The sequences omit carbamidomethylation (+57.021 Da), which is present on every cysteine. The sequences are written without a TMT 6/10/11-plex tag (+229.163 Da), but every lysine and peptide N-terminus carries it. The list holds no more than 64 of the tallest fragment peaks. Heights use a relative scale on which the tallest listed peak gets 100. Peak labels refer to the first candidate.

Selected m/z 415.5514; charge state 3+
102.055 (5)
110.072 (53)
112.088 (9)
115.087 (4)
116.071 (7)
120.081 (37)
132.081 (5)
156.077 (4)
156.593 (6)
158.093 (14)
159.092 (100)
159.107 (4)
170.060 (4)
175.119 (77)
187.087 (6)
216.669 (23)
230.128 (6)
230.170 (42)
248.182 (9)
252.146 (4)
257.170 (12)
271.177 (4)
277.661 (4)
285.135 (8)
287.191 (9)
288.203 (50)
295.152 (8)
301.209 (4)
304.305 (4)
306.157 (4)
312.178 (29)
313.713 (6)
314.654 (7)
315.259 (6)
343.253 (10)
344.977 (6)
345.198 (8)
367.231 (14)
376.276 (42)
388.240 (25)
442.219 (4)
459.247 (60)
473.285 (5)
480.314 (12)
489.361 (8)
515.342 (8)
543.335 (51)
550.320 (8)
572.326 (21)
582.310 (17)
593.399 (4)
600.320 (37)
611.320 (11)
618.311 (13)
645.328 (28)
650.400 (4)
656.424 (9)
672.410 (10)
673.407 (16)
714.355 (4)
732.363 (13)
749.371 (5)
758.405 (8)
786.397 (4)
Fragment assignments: {"y1": 175.12, "y2": 312.18, "y2^2": 156.59, "y3": 459.25, "y3^2": 230.13, "y4": 645.33, "y5": 732.36, "b1": 287.19, "b4": 600.32, "b5": 786.40, "y1-17": 158.09, "y2-17": 295.15, "y3-17": 442.22, "y4-17^2": 314.65, "y5-18": 714.36, "b4-18": 582.31, "a2": 388.24, "a4": 572.33, "a5": 758.41, "int. FH": 285.14, "imm. E": 102.06, "imm. H": 110.07, "imm. R-17": 112.09, "imm. F": 120.08, "imm. W": 159.09, "cleaved tag": 230.17}
Candidate peptides:
#1 GEPSWFHR (99%)
Mods: only the fixed ones
Elemental formula: C55[13C]4H82N15[15N]O14
Precursor error: +1.8 ppm
Matched intensity: 61%
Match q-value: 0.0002
Source protein: Transgelin-3 (Tagln3, P37805)
Observed mass: 1243.632 Da
Order taken from the database: E2-P3

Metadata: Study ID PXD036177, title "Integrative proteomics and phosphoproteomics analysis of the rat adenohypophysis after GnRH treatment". Sample origin: Rattus norvegicus. Experimental condition: material: adenohypophysis; multiplexed conditions: negative control and GnRH (gonadorelin) treated. Peptides were generated by digestion with trypsin. Mass spectrometer Q Exactive HF, fragmentation HCD.